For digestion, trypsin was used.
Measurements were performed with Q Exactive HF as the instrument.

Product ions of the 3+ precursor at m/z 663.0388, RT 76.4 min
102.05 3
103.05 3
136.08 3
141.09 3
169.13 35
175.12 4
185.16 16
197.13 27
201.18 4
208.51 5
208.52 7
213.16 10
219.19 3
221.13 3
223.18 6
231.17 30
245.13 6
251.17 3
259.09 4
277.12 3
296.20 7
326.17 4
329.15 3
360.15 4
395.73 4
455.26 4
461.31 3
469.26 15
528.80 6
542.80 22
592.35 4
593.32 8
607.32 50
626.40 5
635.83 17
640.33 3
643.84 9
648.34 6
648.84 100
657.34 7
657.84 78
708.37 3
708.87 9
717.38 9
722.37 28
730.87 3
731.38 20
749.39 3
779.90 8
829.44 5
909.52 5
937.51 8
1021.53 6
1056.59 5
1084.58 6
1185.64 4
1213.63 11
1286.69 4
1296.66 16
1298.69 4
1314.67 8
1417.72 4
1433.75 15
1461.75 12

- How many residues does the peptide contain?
  Length: 14 residues.

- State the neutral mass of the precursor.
  Using (m/z − 1.00728) × 3, the mass is 1986.095 Da.

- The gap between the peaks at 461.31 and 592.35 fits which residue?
  For a gap of 131.04, the match is methionine (M), with residue mass 131.04.

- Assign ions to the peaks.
  y2 at 231.17, y11 at 1298.69, b1 at 461.31, b2 at 592.35, b4²⁺ at 395.73, b5 at 937.51, b5²⁺ at 469.26, b6 at 1084.58, b6²⁺ at 542.80, b7 at 1213.63, b7²⁺ at 607.32, b8 at 1314.67, b8²⁺ at 657.84, b9 at 1461.75, b9²⁺ at 731.38, b10²⁺ at 779.90, b11²⁺ at 829.44, y2-H2O at 213.16, b8-H2O at 1296.66, b8-H2O²⁺ at 648.84, b9-H2O²⁺ at 722.37, a5 at 909.52, a6 at 1056.59, a7 at 1185.64, a8 at 1286.69, a9 at 1433.75, int(PV-CO) at 169.13, int(PV) at 197.13, int(FP) at 245.13, int(FE) at 277.12, int(PVV) at 296.20, imm E at 102.05

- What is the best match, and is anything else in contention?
  (itraq8)-RMPTFFETFPVVLV (near certain)

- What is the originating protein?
  Photosystem II CP47 reaction center protein (psbB, P24065), residues 358 to 371; number of other genes with the same peptide: 2.

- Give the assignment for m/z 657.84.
  The ion observed at m/z 657.84 is b8²⁺. It represents the first 8 residues (RMPTFFET), charge 2+.